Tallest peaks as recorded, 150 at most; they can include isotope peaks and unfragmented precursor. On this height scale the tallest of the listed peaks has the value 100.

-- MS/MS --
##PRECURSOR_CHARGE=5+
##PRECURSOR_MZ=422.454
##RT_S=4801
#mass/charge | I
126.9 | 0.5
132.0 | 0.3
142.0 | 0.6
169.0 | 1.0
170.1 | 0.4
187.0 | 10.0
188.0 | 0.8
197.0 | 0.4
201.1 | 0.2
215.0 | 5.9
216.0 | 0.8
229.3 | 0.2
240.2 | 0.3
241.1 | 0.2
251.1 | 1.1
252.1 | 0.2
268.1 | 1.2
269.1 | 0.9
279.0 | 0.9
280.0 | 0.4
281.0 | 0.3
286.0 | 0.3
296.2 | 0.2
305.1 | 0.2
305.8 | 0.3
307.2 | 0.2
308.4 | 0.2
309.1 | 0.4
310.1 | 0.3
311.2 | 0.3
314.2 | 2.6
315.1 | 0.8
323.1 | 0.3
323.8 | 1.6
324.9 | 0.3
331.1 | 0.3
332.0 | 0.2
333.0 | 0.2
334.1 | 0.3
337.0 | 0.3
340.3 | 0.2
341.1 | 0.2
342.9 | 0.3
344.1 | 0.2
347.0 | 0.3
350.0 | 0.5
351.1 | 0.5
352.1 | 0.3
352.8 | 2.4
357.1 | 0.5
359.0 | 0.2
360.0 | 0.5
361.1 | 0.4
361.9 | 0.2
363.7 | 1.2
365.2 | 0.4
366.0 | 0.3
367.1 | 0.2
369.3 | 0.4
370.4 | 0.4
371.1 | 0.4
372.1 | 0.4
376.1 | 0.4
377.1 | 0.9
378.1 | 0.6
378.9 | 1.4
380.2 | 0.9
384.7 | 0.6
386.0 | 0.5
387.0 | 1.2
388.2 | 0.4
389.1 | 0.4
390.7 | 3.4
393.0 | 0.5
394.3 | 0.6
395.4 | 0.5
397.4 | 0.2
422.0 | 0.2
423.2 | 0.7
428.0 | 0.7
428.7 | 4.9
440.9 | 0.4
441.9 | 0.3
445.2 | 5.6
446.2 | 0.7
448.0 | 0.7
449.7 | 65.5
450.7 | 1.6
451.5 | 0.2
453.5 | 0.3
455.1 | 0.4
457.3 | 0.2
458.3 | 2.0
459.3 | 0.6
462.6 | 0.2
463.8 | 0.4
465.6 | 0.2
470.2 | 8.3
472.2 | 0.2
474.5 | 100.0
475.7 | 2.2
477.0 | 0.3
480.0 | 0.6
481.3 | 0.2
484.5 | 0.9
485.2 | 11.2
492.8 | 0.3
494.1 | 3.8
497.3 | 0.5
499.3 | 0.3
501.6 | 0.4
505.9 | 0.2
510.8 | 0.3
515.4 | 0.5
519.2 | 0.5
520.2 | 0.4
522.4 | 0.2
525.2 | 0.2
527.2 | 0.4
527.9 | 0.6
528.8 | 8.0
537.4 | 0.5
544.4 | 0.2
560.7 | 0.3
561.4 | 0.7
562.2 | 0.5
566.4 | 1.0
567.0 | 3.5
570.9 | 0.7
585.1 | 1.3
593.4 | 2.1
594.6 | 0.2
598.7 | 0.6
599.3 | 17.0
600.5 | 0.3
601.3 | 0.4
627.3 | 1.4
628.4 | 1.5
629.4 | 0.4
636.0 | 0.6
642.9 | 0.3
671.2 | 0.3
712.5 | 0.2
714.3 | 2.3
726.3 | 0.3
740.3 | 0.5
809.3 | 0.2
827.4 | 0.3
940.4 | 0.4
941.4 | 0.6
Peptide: DVVPNKDGDLSIVKIKVRL (confidence 99%)
PTMs: none
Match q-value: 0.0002
Observed mass: 2107.234 Da
Stretches of unproven order: D1-V2, N5-L10, I12-L19
Peaks accounted for:
a2: 187.0
b2: 215.0
b3: 314.2
y9+++: 352.8
y8++: 485.2
y14+++ or y9++: 528.8
y15+++: 567.0
y16+++: 599.3

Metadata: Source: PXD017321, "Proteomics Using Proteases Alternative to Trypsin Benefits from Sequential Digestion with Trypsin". The sample derives from Schizosaccharomyces pombe OY26. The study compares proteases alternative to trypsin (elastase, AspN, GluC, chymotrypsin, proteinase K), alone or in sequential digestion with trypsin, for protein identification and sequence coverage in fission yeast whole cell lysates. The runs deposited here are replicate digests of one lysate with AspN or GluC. Experimental condition: strain: oy26; material: whole cell lysate; extract: in-gel digest with AspN. The digest was prepared with Asp-N. Instrument: LTQ Orbitrap Elite; fragmentation: CID. Expect fragment mass errors of up to 0.5 m/z.